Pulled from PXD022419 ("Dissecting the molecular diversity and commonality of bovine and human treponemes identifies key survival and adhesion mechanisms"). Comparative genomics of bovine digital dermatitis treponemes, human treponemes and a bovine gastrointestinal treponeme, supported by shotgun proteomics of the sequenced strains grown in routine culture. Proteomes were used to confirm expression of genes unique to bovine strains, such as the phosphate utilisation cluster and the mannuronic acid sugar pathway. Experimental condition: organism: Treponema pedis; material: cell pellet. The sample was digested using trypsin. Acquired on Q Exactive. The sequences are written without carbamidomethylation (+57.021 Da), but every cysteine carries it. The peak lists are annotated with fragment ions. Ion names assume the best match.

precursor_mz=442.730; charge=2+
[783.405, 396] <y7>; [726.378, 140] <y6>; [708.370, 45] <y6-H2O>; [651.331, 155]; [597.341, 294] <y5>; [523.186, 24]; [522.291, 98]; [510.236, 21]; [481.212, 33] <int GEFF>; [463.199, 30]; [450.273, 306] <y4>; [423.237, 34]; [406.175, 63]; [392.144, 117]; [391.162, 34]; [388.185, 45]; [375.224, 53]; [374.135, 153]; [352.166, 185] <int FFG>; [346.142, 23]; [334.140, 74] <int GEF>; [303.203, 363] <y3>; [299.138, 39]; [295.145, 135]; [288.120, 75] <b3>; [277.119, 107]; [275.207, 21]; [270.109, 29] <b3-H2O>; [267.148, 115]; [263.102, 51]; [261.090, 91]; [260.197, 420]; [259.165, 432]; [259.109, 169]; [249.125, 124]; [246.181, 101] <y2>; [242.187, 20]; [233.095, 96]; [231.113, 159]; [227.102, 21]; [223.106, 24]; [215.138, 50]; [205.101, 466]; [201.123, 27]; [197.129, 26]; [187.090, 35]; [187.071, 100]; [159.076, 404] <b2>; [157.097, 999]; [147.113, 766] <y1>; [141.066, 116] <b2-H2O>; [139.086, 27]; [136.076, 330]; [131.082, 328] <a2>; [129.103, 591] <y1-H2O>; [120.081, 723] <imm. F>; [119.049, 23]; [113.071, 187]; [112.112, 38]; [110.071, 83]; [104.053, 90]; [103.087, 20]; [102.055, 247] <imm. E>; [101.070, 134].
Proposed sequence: TGEFFGVK (prob. 0.99)
Molecular formula: C42H61N9O12 | Explained intensity: 49% | Backbone bonds with an ion: 7 of 7 | Observed mass: 883.445 Da | Order not fixed by the main ion series: none